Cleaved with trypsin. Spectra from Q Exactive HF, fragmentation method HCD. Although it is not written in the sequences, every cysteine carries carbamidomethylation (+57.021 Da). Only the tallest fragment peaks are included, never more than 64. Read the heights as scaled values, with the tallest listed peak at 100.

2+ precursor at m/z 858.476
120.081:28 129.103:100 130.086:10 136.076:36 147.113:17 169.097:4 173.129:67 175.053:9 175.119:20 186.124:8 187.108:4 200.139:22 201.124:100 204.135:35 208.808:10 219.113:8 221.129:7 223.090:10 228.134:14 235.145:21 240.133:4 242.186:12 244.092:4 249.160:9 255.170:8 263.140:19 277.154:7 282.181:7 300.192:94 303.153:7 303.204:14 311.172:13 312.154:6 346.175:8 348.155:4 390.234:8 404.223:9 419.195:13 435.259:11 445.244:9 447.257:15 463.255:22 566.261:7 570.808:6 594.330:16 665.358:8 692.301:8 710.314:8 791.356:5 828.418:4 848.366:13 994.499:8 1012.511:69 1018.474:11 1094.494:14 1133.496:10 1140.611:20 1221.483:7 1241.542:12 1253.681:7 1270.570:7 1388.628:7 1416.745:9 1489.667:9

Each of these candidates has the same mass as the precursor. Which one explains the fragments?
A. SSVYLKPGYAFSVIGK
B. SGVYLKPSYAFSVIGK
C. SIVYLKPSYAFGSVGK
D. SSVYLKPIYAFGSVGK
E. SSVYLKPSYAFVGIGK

Final answer: C, SIVYLKPSYAFGSVGK.

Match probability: 99%
Peak assignments: b2 201.12; y1-H2O 129.10; b3 300.19; y10 1012.51; a2 173.13; immonium Y 136.08; y2 204.14; immonium F 120.08; b4 463.26; int VY-CO 235.15; y11 1140.61; int VY 263.14; y1 147.11; y6 594.33; y5 447.26; y3 303.20; int PSYA 419.20; int LK 242.19; a4 435.26; y1-NH3 130.09; y13 1416.75; int YL-CO 249.16; b4-H2O 445.24; int AF 219.11; y10-H2O 994.50; y2-H2O 186.12; y7 665.36; y4 390.23; y12 1253.68; int YL 277.15; b3-H2O 282.18; int PSYAF 566.26; y11 2+ 570.81; y2-NH3 187.11; int PSY 348.16; y8 828.42